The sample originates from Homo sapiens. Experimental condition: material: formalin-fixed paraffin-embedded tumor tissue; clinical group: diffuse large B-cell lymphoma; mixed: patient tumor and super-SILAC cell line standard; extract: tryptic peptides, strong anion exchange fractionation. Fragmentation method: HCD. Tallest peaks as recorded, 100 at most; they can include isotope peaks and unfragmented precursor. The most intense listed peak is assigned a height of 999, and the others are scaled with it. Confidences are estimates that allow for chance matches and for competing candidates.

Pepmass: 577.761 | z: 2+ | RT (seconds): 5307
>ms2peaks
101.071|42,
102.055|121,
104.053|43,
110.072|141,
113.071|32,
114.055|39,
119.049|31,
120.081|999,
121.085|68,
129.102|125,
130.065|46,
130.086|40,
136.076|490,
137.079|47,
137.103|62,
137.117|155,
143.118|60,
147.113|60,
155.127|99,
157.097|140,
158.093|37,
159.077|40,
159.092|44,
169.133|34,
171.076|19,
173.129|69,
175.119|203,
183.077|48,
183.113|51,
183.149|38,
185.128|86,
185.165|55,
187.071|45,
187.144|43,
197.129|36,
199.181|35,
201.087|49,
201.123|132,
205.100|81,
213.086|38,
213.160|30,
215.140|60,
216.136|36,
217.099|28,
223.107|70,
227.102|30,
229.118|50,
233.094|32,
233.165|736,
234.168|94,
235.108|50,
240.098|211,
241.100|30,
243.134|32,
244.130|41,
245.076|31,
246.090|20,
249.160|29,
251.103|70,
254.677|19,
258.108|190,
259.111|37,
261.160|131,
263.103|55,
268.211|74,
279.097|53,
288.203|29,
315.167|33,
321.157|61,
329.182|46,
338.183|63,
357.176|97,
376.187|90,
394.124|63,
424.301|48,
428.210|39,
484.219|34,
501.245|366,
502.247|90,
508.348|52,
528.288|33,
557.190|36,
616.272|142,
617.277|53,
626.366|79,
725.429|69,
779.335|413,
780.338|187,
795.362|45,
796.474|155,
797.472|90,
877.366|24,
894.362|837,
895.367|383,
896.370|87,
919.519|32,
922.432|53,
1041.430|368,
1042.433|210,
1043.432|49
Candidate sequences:
1. IFDYDYYR (confidence 0.99)
Modifications: none
Calculated mass: 1153.5080 Da
Intensity explained: 61%
Organism: Homo sapiens
Neutral mass: 1153.507 Da
Order not shown by the fragments: none
Peak annotations: Imm-F (120.081); Imm-F M+1 (121.085); Imm-Y (136.076); Imm-Y M+1 (137.079); y1-NH3 (158.093); y1 (175.119); a2 (233.165); a2 M+1 (234.168); int FD-CO (235.108); int DY-CO (251.103); b2 (261.160); int FD (263.103); int DY (279.097); y2-NH3 (321.157); y2 (338.183); b3 (376.187); int DYD (394.124); y3-NH3 (484.219); y3 (501.245); y3 M+1 (502.247); int DYDY (557.190); y4 (616.272); y4 M+1 (617.277); y5 (779.335); y5 M+1 (780.338); y6 (894.362); y6 M+1 (895.367); y6 M+2 (896.370); y7 (1041.430); y7 M+1 (1042.433); y7 M+2 (1043.432)